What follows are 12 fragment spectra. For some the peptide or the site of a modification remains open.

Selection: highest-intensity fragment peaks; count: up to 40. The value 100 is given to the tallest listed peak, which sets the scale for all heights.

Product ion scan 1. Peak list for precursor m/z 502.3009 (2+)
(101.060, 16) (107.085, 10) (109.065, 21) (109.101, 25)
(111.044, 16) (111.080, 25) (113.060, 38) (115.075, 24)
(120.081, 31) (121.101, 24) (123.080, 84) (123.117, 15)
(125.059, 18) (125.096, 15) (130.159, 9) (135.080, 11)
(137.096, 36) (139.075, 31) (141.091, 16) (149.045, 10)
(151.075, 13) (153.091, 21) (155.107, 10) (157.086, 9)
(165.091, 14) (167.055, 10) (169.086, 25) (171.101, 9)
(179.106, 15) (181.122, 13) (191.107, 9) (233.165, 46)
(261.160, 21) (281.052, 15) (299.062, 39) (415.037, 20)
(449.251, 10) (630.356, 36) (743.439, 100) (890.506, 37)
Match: no peptide assigned
Neutral mass: 1002.587 Da

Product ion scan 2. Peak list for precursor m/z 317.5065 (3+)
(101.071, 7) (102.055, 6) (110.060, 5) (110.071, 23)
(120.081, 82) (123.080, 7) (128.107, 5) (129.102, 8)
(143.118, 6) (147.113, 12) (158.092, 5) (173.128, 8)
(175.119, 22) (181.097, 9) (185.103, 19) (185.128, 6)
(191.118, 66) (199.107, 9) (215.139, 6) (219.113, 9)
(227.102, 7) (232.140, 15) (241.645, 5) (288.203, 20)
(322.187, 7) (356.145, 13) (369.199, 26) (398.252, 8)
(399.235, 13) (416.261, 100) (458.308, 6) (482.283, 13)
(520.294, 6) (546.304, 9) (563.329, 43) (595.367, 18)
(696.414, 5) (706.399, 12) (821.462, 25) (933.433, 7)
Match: none found
Neutral mass: 949.498 Da

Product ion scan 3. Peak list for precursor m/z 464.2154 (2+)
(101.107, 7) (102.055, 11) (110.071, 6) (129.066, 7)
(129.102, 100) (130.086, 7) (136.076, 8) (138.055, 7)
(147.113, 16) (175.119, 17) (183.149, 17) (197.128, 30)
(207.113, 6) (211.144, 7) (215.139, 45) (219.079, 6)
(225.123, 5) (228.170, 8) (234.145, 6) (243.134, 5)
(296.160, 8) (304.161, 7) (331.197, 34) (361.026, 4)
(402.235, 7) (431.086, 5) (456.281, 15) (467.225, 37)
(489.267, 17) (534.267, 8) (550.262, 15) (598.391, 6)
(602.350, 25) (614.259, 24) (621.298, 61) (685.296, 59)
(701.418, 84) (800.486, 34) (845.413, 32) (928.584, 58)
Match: EIAM[Oxidation]YER
Posterior probability: 95%
Neutral mass: 926.416 Da; Stretches of unproven order: E1-I2
Explained peaks: 175.119 y1, 304.161 y2, 467.225 y3, 614.259 y4, 685.296 y5, 243.134 b2, 550.262 y4-CH4SO, 621.298 y5-CH4SO, 225.123 b2-H2O, 296.160 b3-H2O, 102.055 a1, 215.139 a2, 136.076 Imm-Y

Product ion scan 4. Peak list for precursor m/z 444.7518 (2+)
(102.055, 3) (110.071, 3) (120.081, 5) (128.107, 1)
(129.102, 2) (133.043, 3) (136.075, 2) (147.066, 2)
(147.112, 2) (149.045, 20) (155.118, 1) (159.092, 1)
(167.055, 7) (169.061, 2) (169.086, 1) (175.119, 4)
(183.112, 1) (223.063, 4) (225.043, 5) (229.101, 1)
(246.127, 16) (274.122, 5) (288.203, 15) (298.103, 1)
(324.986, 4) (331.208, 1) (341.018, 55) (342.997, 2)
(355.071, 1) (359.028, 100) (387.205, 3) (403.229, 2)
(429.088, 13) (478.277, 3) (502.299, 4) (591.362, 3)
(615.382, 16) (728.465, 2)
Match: C[Carbamidomethyl]LLVDIR
Posterior probability: 95%
Neutral mass: 887.489 Da; Stretches of unproven order: none
Explained peaks: 175.119 y1, 288.203 y2, 403.229 y3, 502.299 y4, 615.382 y5, 728.465 y6, 274.122 b2, 387.205 b3, 133.043 a1, 246.127 a2

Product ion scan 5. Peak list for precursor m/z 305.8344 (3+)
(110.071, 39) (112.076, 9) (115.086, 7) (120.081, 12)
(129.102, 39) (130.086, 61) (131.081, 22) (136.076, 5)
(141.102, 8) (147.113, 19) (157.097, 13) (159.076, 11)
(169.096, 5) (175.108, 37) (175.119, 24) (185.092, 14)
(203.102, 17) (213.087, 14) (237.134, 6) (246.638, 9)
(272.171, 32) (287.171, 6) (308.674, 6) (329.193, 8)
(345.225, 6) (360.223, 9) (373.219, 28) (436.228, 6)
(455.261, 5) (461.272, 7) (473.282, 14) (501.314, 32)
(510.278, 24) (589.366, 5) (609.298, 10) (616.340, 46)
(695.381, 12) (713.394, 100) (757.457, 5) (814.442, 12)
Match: TTPDKTPR
Posterior probability: 99%
Neutral mass: 914.481 Da; Stretches of unproven order: none
Explained peaks: 175.119 y1, 272.171 y2, 373.219 y3, 501.314 y4, 616.340 y5, 308.674 y5++, 713.394 y6, 814.442 y7, 203.102 b2, 695.381 y6-H2O, 185.092 b2-H2O, 175.108 a2, 213.087 int PD

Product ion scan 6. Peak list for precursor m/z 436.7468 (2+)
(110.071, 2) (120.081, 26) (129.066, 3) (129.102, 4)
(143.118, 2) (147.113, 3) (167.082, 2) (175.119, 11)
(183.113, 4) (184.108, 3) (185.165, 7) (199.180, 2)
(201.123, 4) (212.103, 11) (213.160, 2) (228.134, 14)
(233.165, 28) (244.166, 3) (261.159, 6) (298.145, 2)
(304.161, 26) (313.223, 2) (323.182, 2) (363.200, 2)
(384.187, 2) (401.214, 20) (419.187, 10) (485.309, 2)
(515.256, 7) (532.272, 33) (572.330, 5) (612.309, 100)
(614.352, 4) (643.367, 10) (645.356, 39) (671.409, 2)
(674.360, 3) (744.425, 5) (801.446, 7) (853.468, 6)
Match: AGVILDER
Posterior probability: 99%
Neutral mass: 871.479 Da; Stretches of unproven order: none
Explained peaks: 175.119 y1, 304.161 y2, 419.187 y3, 532.272 y4, 645.356 y5, 323.182 y5++, 744.425 y6, 801.446 y7, 129.066 b2, 228.134 b3

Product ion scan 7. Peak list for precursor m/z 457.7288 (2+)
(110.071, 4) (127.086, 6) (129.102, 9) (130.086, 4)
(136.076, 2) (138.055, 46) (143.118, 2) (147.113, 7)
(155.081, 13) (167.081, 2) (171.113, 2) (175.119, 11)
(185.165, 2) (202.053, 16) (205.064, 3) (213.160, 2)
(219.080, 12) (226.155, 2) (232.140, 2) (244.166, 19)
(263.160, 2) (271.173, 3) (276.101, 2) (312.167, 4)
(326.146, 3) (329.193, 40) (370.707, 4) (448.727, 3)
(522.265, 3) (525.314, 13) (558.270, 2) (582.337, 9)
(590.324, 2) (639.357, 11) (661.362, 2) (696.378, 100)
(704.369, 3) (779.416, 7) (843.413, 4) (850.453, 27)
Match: AM[Oxidation]GGGPVPGR
Posterior probability: 99%
Protein match: Zinc finger CCCH domain-containing protein 14-like (LOC104218339, A0A1U7VQ88); Position in protein: 138-147; Neutral mass: 913.443 Da; Stretches of unproven order: P6-V7
Explained peaks: 175.119 y1, 232.140 y2, 329.193 y3, 525.314 y5, 263.160 y5++, 582.337 y6, 639.357 y7, 696.378 y8, 843.413 y9, 219.080 b2, 276.101 b3, 312.167 y3-NH3, 779.416 y9-CH4SO, 155.081 b2-CH4SO, 326.146 b5-CH4SO, 522.265 b7-CH4SO, 448.727 p-H2O++, 205.064 int M[Oxidation]G

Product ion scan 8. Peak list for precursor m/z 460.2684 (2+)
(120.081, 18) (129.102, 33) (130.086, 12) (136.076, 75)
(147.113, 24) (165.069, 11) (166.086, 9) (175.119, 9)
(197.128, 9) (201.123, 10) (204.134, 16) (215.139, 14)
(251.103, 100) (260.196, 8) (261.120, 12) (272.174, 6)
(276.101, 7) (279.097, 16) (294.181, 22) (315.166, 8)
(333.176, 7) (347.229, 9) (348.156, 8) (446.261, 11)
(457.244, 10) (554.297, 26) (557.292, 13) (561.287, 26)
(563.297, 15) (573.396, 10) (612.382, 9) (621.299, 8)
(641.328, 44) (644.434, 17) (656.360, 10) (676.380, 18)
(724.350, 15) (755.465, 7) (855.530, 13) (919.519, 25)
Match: M[Oxidation]QAIISLK
Posterior probability: 90%
Neutral mass: 918.522 Da; Stretches of unproven order: M1-Q2
Explained peaks: 147.113 y1, 260.196 y2, 347.229 y3, 573.396 y5, 644.434 y6, 276.101 b2, 129.102 y1-H2O, 130.086 y1-NH3, 755.465 y7-NH3

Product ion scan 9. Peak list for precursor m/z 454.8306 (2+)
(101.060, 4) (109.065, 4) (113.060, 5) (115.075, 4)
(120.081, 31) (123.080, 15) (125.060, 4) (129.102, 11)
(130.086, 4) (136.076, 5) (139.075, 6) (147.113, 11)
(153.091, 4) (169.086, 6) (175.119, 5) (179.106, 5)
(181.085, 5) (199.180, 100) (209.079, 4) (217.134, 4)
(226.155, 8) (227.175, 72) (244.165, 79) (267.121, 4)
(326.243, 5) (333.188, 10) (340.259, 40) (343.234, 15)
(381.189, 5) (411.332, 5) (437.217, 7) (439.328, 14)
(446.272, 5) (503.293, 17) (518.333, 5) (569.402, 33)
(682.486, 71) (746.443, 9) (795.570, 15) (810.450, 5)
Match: LLILIVPK
Posterior probability: 85%
Neutral mass: 907.647 Da; Stretches of unproven order: none
Explained peaks: 147.113 y1, 244.165 y2, 343.234 y3, 569.402 y5, 682.486 y6, 795.570 y7, 227.175 b2, 340.259 b3, 129.102 y1-H2O, 130.086 y1-NH3, 226.155 y2-H2O, 199.180 a2, 326.243 int LIV, 439.328 int ILIV

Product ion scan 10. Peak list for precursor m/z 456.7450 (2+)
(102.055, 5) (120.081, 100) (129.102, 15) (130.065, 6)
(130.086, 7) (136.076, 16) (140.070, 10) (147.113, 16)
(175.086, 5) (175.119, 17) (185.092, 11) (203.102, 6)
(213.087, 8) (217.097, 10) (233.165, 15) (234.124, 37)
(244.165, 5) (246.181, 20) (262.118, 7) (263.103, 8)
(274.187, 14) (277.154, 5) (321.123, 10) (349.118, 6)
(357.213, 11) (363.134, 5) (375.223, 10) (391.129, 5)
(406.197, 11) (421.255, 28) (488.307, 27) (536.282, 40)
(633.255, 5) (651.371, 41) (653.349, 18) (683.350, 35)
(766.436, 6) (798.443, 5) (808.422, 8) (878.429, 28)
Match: NFYIEVK
Posterior probability: 95%
Neutral mass: 911.475 Da; Stretches of unproven order: none
Explained peaks: 147.113 y1, 246.181 y2, 375.223 y3, 488.307 y4, 651.371 y5, 798.443 y6, 262.118 b2, 129.102 y1-H2O, 130.086 y1-NH3, 357.213 y3-H2O, 234.124 a2, 277.154 int YI, 406.197 int YIE, 102.055 Imm-E, 120.081 Imm-F, 136.076 Imm-Y

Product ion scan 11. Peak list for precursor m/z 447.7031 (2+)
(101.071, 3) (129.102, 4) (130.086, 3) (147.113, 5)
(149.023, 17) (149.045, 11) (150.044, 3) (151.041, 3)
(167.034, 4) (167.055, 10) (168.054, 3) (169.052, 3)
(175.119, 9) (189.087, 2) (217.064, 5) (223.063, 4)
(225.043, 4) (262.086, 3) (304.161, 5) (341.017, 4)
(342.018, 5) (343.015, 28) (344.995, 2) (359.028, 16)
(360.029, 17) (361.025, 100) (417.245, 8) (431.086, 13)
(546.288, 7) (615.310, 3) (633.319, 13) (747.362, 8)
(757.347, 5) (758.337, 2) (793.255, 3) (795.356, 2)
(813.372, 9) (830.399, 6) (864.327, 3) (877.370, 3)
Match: M[Oxidation]NSELER
Posterior probability: 98%
Neutral mass: 893.392 Da; Stretches of unproven order: none
Explained peaks: 175.119 y1, 304.161 y2, 417.245 y3, 546.288 y4, 633.319 y5, 747.362 y6, 262.086 b2, 615.310 y5-H2O

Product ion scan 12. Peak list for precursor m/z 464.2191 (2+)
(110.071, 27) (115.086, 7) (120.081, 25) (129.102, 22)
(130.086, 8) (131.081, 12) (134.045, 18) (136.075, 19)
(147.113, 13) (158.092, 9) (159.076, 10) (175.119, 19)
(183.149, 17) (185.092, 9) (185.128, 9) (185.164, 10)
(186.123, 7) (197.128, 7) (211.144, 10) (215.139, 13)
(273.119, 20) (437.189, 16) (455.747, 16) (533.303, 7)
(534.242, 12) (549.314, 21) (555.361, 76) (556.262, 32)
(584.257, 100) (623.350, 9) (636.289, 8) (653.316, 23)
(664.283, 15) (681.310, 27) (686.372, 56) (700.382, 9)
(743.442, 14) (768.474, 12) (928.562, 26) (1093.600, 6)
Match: no reliable match
Neutral mass: 926.424 Da

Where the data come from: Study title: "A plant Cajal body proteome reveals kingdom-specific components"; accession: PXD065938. The sample originates from Nicotiana benthamiana. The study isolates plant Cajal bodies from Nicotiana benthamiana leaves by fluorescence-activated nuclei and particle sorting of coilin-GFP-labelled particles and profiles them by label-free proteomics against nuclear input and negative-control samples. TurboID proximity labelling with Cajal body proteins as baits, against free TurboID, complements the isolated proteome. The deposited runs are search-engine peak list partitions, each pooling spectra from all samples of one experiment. Protease for the digest: trypsin. Processing: isotope clusters collapsed and converted to charge 1; other peaks left as measured.